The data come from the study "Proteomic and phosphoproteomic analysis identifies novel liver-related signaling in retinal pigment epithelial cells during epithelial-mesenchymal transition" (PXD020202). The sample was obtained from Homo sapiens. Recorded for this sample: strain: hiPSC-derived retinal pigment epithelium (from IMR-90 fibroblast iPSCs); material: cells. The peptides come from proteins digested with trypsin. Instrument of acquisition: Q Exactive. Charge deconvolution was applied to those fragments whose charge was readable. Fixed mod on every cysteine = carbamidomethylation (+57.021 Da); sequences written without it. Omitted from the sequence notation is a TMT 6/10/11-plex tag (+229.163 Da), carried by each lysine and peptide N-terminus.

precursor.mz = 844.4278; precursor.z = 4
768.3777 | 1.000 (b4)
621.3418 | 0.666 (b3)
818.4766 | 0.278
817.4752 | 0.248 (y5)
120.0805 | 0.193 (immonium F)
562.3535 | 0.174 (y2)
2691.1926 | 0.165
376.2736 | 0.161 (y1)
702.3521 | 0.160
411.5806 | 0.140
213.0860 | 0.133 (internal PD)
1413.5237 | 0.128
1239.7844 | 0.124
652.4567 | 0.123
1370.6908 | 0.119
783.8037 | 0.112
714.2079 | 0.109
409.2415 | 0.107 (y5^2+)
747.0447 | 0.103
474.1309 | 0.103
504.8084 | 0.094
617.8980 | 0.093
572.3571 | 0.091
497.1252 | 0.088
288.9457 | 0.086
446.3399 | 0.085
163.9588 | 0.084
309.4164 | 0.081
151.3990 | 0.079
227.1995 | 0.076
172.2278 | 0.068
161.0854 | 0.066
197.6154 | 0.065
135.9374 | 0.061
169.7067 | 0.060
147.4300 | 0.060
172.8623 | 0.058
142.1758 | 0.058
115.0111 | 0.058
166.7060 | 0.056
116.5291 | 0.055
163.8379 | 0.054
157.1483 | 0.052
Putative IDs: {"EVYM(+15.99)PSSIFQDDFVIPDISEPGTWK": "60%"}
Neutral mass: 3373.682 Da